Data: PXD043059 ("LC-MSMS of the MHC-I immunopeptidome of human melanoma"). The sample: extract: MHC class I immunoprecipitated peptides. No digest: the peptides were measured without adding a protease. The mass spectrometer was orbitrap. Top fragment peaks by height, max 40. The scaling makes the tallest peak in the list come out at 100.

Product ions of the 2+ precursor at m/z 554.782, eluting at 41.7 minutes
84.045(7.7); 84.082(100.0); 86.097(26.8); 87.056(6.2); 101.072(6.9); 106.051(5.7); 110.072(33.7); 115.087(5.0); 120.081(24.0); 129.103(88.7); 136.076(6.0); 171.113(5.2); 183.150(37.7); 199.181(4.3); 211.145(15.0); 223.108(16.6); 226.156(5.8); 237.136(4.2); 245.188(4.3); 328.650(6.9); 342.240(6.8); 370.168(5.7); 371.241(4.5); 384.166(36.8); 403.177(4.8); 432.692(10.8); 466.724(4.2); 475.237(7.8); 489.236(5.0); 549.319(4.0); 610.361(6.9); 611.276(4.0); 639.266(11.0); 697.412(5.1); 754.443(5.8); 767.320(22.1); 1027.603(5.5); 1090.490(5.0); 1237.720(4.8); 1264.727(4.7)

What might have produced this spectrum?
SYNHHQPLL (95%)

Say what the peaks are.
b6 2+ at 384.166, imm H at 110.072, imm L/I at 86.097, b6 at 767.320, a2 at 223.108, b5 at 639.266, b7 2+ at 432.692, imm Q-NH3 at 84.045, imm Q at 101.072, y3 at 342.240, imm N at 87.056, imm Y at 136.076, b8 2+ at 489.236, y2 at 245.188

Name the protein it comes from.
Cytoplasmic polyadenylation element-binding protein 2 (CPEB2, Q7Z5Q1), residues 112 to 120.

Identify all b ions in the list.
b5, b6, b7 and b8.

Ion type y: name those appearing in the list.
y2 and y3.